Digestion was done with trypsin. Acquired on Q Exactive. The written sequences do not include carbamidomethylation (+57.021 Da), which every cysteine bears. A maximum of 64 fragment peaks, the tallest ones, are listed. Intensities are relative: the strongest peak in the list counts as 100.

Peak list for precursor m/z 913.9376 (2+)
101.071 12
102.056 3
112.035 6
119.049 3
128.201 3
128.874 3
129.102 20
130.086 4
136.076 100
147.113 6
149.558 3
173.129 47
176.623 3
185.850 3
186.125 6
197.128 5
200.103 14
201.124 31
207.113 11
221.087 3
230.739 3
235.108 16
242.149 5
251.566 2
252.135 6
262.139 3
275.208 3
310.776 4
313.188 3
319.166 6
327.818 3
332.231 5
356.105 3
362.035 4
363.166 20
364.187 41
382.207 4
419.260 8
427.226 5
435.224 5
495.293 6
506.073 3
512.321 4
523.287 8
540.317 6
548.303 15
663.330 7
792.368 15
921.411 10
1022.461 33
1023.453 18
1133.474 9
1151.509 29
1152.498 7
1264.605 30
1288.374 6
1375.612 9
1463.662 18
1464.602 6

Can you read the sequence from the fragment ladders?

In neutral form, the 2+ precursor at m/z 913.9376 has a mass of 1825.861 Da.

The y-ion series, read from the C-terminus, with a start of 19.018 (water plus a proton):
y1 147.113: +128.095 = K
y2 275.208: +128.095 = K
y3 332.231: +57.023 = G
y4 419.260: +87.029 = S
y5 548.303: +129.043 = E
y6 663.330: +115.027 = D
y7 792.368: +129.038 = E
y8 921.411: +129.043 = E
y9 1022.461: +101.050 = T
y10 1151.509: +129.048 = E
y11 1264.605: +113.096 = L/I
Interval from the last y ion to the full peptide (MH+): 562.26 = a gap, left open

In the b series, reading runs from the N-terminus and begins at a proton (1.007):
b2 201.124: +200.117 = maybe L/I + S, or T + V; order not shown
b3 364.187: +163.063 = Y
b4 435.224: +71.037 = A

The complement of y 1264.605 lies 128.05 from b 435.224: Q

Putting the steps together: [gap 200.117]YAQLETEEDESGKK. This is not a full sequence. Mass does not tell L from I, so L stands for either.

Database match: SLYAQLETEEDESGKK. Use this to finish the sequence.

SL weighs 200.116, for the gap of 200.117.
Peptide mass: 1825.858 Da (calculated).

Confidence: 99%
What each peak is: 147.113 [y1], 275.208 [y2], 332.231 [y3], 419.260 [y4], 548.303 [y5], 663.330 [y6], 792.368 [y7], 921.411 [y8], 1022.461 [y9], 1151.509 [y10], 1264.605 [y11], 201.124 [b2], 364.187 [b3], 435.224 [b4], 129.102 [y1-18], 130.086 [y1-17], 1375.612 [y12-17], 173.129 [a2], 186.125 [internal-GK], 200.103 [internal-AQ], 207.113 [internal-YA-28], 235.108 [internal-YA], 242.149 [internal-QL], 313.188 [internal-AQL], 363.166 [internal-YAQ], 101.071 [imm. Q], 102.056 [imm. E], 136.076 [imm. Y]